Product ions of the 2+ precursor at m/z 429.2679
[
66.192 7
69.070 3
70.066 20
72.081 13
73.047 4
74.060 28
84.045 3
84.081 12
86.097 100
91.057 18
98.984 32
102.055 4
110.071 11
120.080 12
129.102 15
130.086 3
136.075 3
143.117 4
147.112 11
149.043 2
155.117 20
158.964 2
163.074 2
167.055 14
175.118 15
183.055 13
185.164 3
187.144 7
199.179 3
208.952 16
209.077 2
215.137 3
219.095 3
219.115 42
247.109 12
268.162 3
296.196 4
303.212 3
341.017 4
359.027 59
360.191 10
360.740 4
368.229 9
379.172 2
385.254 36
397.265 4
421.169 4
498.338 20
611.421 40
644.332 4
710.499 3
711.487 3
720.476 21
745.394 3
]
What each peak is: 175.118 is y1 +R, 385.254 is y3 +PI, 498.338 is y4 +I, 611.421 is y5 +L, 247.109 is b2 +M(ox)V, 360.191 is b3 +L, 368.229 is y3-17, 296.196 is b3-64, 219.115 is a2, 397.265 is precursor-64(2+), 70.066 is P immonium, 72.081 is V immonium, 86.097 is L/I immonium
Shortlist: {"M(ox)VLIPIR": "confident, 99%"}
Modifications: oxidation on M1; Elemental formula: C39H72N10O9S; Bond coverage: 4 of 6; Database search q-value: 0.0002; Protein: Protein transport protein YIP1 (YIP1, P53039); Precursor neutral mass: 856.521 Da; Order not shown by the fragments: M1-V2, P5-I6

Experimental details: The sample derives from Saccharomyces cerevisiae. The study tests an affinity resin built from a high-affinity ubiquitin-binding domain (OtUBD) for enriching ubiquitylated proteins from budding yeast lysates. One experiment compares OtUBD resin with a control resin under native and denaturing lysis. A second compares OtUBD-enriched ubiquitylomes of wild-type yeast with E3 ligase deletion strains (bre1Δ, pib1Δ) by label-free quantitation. Experimental condition: material: whole cell lysate, affinity pulldown eluate; medium: YPD; time: mid-exponential phase. Proteolysis: trypsin. Instrument = Q Exactive.